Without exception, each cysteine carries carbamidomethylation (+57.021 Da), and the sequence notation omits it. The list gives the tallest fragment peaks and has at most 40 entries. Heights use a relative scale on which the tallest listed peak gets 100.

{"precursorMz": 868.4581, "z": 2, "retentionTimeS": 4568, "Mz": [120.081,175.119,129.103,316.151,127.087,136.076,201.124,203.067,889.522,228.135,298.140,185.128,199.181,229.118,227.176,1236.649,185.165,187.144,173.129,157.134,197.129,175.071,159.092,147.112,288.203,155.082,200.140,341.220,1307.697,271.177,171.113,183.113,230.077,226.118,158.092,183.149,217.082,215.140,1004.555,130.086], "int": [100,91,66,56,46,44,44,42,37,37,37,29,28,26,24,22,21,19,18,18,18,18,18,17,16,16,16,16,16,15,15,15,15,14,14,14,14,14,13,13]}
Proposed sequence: SDILATMDNFLNLLR
Probability: 0.99
Modified residues: none | Calculated monoisotopic mass: 1734.8975 Da | Explained intensity: 64% | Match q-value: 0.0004 | Order not fixed by the main ion series: S1-D2, L4-A5, T6-M7, N9-L13
Annotation:
175.12,y1
288.20,y2
889.52,y7
1004.56,y8
1236.65,y10
203.07,b2
316.15,b3
158.09,y1-NH3
271.18,y2-NH3
298.14,b3-H2O
175.07,a2
157.13,internal LA-CO
185.13,internal LA
199.18,internal IL-CO
200.14,internal LN-CO
201.12,internal DI-CO
227.18,internal IL
228.14,internal LN
229.12,internal DI
230.08,internal DN
341.22,internal LNL
120.08,F immonium

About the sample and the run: Proteolysis: trypsin. Frag. method: HCD.